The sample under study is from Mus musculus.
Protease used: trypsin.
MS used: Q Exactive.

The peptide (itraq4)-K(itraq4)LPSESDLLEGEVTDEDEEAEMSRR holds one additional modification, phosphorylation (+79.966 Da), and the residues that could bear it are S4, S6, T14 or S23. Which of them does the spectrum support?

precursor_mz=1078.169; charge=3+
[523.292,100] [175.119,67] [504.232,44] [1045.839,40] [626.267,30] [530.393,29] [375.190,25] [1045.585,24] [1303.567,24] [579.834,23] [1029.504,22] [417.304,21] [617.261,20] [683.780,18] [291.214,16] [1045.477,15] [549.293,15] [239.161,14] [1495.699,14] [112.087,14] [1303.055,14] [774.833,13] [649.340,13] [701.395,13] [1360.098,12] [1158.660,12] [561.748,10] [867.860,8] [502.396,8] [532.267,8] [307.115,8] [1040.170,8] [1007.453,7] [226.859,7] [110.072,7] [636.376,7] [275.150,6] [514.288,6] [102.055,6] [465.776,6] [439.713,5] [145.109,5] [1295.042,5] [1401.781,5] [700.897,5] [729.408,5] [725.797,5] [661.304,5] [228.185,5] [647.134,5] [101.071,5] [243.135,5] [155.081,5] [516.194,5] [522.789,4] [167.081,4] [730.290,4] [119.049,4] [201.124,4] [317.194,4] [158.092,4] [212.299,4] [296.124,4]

The modification resides on T14; written in full, (itraq4)-K(itraq4)LPSESDLLEGEVT(ph)DEDEEAEMSRR. Modification at T14 explains b7^2 at 523.292, b8^2 at 579.834 and b7 at 1045.585; modification at S6 does not. T14, not S23, is consistent with y6^2 at 375.190, y8^2 at 504.232 and y10^2 at 626.267. Ion(s) b7^2 at 523.292, b8^2 at 579.834 and b7 at 1045.585: match for T14, no match for S4.

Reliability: almost certain, 99%
Ion assignments: 102.055 immonium E; 112.087 immonium R-17; 145.109 whole tag; 158.092 y1-17; 175.119 y1; 243.135 int LE; 275.150 y4^2; 375.190 y6^2; 417.304 b1; 439.713 y7^2; 465.776 b6^2; 502.396 a2; 504.232 y8^2; 514.288 b7-18^2; 516.194 int PSESD; 523.292 b7^2; 530.393 b2; 532.267 y4-17; 549.293 y4; 561.748 y9^2; 579.834 b8^2; 617.261 y10-18^2; 626.267 y10^2; 636.376 b9^2; 661.304 y5-17; 683.780 y11^2; 700.897 b10^2; 729.408 b11^2; 774.833 y13-98^2; 867.860 y15-98^2; 1007.453 y8; 1045.477 y18-98^2; 1045.585 b7; 1158.660 b8; 1303.055 y23-98^2; 1303.567 y23-98^2 iso1